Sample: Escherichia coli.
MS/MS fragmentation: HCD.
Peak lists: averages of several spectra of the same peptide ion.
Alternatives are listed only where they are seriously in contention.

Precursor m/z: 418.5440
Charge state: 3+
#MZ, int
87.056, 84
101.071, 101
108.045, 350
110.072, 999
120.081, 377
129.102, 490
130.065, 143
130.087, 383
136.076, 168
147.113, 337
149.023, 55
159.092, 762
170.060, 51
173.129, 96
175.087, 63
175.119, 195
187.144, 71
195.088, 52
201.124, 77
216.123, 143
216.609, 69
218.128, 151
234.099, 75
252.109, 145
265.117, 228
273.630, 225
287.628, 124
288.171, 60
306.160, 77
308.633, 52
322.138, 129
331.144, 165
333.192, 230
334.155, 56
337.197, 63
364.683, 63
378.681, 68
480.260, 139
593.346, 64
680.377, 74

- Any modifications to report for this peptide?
  None.

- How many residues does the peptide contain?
  It contains 11 residues.

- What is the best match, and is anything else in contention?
  1. GGHANHSLFWK 99%

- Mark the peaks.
  y1 147.11, y2 333.19, y3 480.26, y4 593.35, y5 680.38, b3 252.11, b6^2 287.63, b7^2 331.14, y1-H2O 129.10, y1-NH3 130.09, b3-H2O 234.10, b7-H2O^2 322.14, b8-H2O^2 378.68, a2 87.06, SL-CO internal 173.13, GH internal 195.09, SL internal 201.12, FW-CO internal 306.16, FW internal 334.16, imm(H) 110.07, imm(F) 120.08, imm(W) 159.09

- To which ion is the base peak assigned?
  m/z 110.072 is due to imm(H), that is, the immonium ion of histidine.

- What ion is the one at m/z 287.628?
  What appears at m/z 287.628 is b6^2, namely the first 6 residues (GGHANH), charge 2+.